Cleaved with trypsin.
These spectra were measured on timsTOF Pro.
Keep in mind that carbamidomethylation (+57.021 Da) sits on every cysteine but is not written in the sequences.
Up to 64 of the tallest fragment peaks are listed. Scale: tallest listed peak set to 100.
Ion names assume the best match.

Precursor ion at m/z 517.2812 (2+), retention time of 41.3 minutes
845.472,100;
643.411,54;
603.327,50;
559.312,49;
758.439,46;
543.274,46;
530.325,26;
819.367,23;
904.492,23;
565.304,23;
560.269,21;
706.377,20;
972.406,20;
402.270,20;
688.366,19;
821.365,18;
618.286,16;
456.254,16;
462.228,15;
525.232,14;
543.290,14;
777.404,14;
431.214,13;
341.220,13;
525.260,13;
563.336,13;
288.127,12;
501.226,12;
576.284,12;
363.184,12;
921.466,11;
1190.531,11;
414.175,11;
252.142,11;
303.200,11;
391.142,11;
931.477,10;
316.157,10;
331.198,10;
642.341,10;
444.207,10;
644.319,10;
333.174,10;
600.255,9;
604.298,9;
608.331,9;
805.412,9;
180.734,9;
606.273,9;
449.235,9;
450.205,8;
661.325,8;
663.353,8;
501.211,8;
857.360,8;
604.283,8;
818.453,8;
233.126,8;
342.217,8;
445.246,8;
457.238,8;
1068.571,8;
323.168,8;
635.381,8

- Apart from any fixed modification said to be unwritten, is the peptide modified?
  No reportable modification.

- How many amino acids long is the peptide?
  Residue count: 10.

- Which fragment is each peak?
  303.20: y3
402.27: y4
530.33: y5
643.41: y6
758.44: y7
845.47: y8
391.14: b4
341.22: int. LQV
444.21: int. SDLQ

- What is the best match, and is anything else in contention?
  {"STSDLQVVGK": "secure"}

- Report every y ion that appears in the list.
  y3, y4, y5, y6, y7 and y8.

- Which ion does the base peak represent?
  For m/z 845.472, the assignment is y8: the last 8 residues (SDLQVVGK), charge 1+.